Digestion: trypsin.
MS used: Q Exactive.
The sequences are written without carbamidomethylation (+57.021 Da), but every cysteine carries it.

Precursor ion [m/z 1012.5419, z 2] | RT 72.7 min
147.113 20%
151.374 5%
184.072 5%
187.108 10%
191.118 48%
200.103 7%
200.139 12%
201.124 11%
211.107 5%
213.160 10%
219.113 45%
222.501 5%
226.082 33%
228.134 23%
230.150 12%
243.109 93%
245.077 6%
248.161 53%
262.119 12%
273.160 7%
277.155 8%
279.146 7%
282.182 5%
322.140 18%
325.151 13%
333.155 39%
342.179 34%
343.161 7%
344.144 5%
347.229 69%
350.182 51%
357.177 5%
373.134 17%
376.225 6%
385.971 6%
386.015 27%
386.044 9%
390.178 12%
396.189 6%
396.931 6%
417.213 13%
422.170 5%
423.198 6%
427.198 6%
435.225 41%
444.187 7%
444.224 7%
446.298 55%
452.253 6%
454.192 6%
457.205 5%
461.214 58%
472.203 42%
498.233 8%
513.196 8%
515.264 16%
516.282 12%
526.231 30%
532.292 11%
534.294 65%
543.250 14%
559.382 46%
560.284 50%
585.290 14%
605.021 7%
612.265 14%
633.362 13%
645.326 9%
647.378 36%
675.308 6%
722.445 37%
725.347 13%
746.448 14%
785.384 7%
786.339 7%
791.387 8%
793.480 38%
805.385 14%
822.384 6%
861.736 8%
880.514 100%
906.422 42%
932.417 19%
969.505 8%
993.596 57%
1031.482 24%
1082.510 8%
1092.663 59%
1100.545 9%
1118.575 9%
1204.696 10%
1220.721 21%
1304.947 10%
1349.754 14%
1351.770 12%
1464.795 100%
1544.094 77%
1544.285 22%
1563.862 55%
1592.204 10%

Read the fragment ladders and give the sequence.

Converting the precursor at m/z 1012.5419 (2+) to neutral mass gives 2023.069 Da.

y ions in order from the C-terminus, measured from water plus a proton (19.018):
y1 147.113: +128.095 = K
y2 248.161: +101.048 = T
y3 347.229: +99.068 = V
y4 446.298: +99.069 = V
y5 559.382: +113.084 = L/I
y6 722.445: +163.063 = Y
y7 793.480: +71.035 = A
y8 880.514: +87.034 = S
y9 993.596: +113.082 = L/I
y10 1092.663: +99.067 = V
y11 1220.721: +128.058 = Q
y13 1464.795: +244.074 = a gap consistent with D + E, or M(+15.99) + P
y14 1563.862: +99.067 = V
From the end of the y ladder to the whole peptide (MH+): 460.21 = a gap that this step does not resolve

Start at 1.007 (a proton) and follow the b series from the N-terminus:
b2 219.113: +218.106 = a gap consistent with A + F
b3 333.155: +114.042 = N
b4 461.214: +128.059 = Q
b5 560.284: +99.070 = V
b6 675.308: +115.024 = D
b8 932.417: +257.109 = a gap consistent with A + W, or E + Q
b9 1031.482: +99.065 = V

Between the cleavages of b 675.308 and y 1220.721, by the precursor mass: 129.05 = E

Combined: <gap 218.106>NQVDEQVLSAYLVVTK. These steps give only the mass of each gap. Mass does not tell L from I, so L stands for either.

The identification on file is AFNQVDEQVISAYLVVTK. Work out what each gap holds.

218.106: AF, 218.106 by calculation
The whole peptide comes to 2023.063 Da, against 2023.069 measured.

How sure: 0.99
Fragment ions: 147.113 = y1; 248.161 = y2; 347.229 = y3; 446.298 = y4; 559.382 = y5; 722.445 = y6; 793.480 = y7; 880.514 = y8; 993.596 = y9; 1092.663 = y10; 1220.721 = y11; 1464.795 = y13; 1563.862 = y14; 219.113 = b2; 333.155 = b3; 461.214 = b4; 560.284 = b5; 675.308 = b6; 932.417 = b8; 1031.482 = b9; 230.150 = y2-H2O; 444.187 = b4-NH3; 786.339 = b7-H2O; 191.118 = a2; 532.292 = a5; 200.139 = int. QV-CO; 201.124 = int. IS; 213.160 = int. VI; 228.134 = int. QV; 243.109 = int. NQ; 245.077 = int. DE; 262.119 = int. FN; 277.155 = int. YL; 322.140 = int. SAY; 342.179 = int. NQV; 343.161 = int. QVD; 344.144 = int. VDE; 357.177 = int. EQV; 373.134 = int. DEQ; 376.225 = int. YLV; 390.178 = int. FNQ; 435.225 = int. ISAY; 457.205 = int. NQVD; 472.203 = int. QVDE